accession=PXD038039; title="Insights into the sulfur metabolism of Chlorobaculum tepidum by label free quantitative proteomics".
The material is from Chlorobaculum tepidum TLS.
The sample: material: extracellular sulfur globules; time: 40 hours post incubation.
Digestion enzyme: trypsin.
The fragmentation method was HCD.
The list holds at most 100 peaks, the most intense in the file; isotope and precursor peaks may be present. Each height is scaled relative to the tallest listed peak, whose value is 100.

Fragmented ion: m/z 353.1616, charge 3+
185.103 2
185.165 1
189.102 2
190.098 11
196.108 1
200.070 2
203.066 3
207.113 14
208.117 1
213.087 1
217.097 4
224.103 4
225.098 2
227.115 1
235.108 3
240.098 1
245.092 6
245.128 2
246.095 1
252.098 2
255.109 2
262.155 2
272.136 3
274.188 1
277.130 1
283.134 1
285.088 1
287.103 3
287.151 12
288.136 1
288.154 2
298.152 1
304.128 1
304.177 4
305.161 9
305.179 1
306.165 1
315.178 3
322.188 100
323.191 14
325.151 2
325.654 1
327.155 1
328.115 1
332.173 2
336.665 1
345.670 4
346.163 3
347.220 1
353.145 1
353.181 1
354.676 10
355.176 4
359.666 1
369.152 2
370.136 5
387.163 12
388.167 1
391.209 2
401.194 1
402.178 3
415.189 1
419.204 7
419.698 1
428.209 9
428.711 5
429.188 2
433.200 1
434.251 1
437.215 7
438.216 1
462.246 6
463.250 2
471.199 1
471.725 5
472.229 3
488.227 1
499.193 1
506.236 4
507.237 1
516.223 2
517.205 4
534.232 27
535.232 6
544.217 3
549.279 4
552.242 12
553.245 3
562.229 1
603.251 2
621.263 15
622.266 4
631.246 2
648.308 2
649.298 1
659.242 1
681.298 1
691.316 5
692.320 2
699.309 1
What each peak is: b2 at 203.07; SF-CO internal at 207.11; SF-CO internal isotope at 208.12; SF-H2O internal at 217.10; SF internal at 235.11; RD internal at 272.14; y2-H2O at 304.18; y2-NH3 at 305.16; y2-H2O isotope at 305.18; y2-NH3 isotope at 306.17; y2 at 322.19; y2 isotope at 323.19; y5-H2O++ at 345.67; y5-NH3++ at 346.16; RDD internal at 387.16; RDD internal isotope at 388.17; SFR internal at 391.21; y3-H2O at 419.20; y6-NH3++ at 419.70; y6++ at 428.21; y6++ isotope at 428.71; y3 at 437.22; y3 isotope at 438.22; y7++ at 471.73; y7++ isotope at 472.23; b4-H2O at 488.23; b4 at 506.24; b4 isotope at 507.24; y4-H2O at 534.23; y4-H2O isotope at 535.23; y4 at 552.24; y4 isotope at 553.25; b5-H2O at 603.25; b5 at 621.26; b5 isotope at 622.27; y5-NH3 at 691.32; y5-NH3 isotope at 692.32
Ranking:
  DSFRDDFR [0.99]
Modified residues: none; Molecular formula: C45H64N14O16; Precursor error: +0.5 ppm; Share of listed intensity explained: 66%; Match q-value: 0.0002; Source protein: ATP-dependent RNA helicase DeaD (deaD-1, Q8KET5); Species: Chlorobaculum tepidum; Observed mass: 1056.463 Da; Residues whose order the peaks leave open: F3-R4, F7-R8